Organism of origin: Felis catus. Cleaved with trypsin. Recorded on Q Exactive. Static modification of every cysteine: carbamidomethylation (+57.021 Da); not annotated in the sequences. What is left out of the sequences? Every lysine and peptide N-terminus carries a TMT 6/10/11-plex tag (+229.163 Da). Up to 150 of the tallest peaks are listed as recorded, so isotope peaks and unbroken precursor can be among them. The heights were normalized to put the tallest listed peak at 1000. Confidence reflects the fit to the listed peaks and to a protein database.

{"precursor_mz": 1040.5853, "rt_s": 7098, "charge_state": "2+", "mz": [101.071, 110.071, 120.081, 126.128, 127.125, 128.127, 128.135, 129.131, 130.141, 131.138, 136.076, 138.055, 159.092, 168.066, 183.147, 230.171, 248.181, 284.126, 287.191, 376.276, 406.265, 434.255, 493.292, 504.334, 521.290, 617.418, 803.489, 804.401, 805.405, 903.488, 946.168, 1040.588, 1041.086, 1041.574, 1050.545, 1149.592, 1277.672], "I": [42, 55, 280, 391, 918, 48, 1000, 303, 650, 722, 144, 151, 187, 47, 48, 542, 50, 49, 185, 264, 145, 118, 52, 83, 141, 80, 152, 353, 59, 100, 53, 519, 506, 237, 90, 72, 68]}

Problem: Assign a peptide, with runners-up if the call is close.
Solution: GFSPADVFVQWLQK
Est. probability: 99%

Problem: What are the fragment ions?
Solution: 376.276 = y1, 504.334 = y2, 617.418 = y3, 803.489 = y4, 287.191 = b1, 434.255 = b2, 521.290 = b3, 804.401 = b6, 903.488 = b7, 1050.545 = b8, 1149.592 = b9, 1277.672 = b10, 406.265 = a2, 493.292 = a3, 1040.588 = prec^2, 284.126 = int(PAD), 101.071 = immonium Q, 120.081 = immonium F, 159.092 = immonium W, 230.171 = tag ion, 126.128 = reporter, 127.125 = reporter, 128.127 = reporter, 128.135 = reporter, 129.131 = reporter, 130.141 = reporter, 131.138 = reporter, 805.405 = b6 iso1, 1041.086 = prec^2 iso1

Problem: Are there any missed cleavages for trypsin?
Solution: None were missed.

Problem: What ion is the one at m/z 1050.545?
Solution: The ion b8 accounts for m/z 1050.545: the first 8 residues (GFSPADVF), charge 1+.

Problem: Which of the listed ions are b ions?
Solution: b1, b2, b3, b6, b7, b8, b9 and b10.